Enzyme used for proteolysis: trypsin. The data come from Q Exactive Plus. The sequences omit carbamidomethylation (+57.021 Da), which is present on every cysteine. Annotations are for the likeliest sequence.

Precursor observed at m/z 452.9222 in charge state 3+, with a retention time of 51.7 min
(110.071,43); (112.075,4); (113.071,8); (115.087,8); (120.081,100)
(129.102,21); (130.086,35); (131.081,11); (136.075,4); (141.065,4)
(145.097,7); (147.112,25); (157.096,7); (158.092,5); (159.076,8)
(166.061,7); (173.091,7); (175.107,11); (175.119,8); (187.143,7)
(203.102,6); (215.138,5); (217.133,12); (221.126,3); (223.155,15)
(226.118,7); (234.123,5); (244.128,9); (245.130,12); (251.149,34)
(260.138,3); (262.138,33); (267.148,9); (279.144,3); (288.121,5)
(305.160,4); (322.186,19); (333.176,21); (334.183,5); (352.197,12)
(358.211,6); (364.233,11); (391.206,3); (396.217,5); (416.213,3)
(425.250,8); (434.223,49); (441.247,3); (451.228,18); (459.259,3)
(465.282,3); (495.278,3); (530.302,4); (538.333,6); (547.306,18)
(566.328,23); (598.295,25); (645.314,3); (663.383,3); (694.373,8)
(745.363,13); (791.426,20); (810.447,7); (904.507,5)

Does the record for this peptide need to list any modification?
No.

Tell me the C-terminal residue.
Lysine [K].

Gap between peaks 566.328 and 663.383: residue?
The gap amounts to 97.055; the matching residue is proline (P) at residue mass 97.053.

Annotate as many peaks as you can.
110.07 [imm H], 120.08 [imm F], 129.10 [y1-H2O], 130.09 [y1-NH3], 145.10 [internal-TA-CO], 147.11 [y1], 173.09 [internal-TA], 175.11 [a2], 187.14 [internal-TI-CO], 203.10 [b2], 215.14 [internal-TI], 217.13 [internal-PF-CO], 223.16 [internal-IH-CO], 244.13 [y2-H2O], 245.13 [internal-PF], 251.15 [internal-IH], 262.14 [y2], 333.18 [y3], 334.18 [internal-TIH-H2O], 352.20 [internal-TIH], 358.21 [internal-LPF], 364.23 [internal-IHL], 396.22 [y7(2+)], 416.21 [y4-H2O], 434.22 [y4], 459.26 [internal-PFIT], 465.28 [internal-TIHL], 538.33 [a5], 547.31 [y5], 566.33 [b5], 663.38 [b6], 694.37 [y6], 791.43 [y7], 810.45 [b7], 904.51 [y8]

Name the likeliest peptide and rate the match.
TTIHLPFITADK, confident, 99%

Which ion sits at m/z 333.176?
m/z 333.176: y3, the last 3 residues (ADK), charge 1+.